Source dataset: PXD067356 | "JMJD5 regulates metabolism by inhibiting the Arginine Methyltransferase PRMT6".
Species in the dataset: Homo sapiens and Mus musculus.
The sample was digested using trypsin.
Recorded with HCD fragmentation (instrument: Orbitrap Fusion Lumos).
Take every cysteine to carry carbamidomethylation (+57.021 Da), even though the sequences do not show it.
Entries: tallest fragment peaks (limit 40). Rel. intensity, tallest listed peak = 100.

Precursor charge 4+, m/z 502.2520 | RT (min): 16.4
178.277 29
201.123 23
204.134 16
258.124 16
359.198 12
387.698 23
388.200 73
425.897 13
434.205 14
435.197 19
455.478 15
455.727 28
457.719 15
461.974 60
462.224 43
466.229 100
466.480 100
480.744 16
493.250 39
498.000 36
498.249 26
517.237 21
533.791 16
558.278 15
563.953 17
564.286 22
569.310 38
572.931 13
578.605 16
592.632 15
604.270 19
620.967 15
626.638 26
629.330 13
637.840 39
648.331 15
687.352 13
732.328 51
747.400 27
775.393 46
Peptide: RDGTSSQHAENLVRNHGK (90%)
PTMs: none
Formula: C80H132N32O29
Matched intensity: 26%
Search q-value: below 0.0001
From protein: Cytoplasmic dynein 2 intermediate chain 1 (DYNC2I1, Q8WVS4)
Protein positions: 306-323
Taxon: Homo sapiens
Precursor neutral mass: 2004.979 Da
Fragment assignments:
204.134,y2 +GK
533.791,y9^2+
569.310,y10^2+ +A
637.840,y11^2+ +H
517.237,b5
604.270,b6 +S
732.328,b7 +Q
435.197,b8^2+ +H
629.330,y11-NH3^2+
498.000,p-NH3^4+
498.249,p-NH3^4+ isotope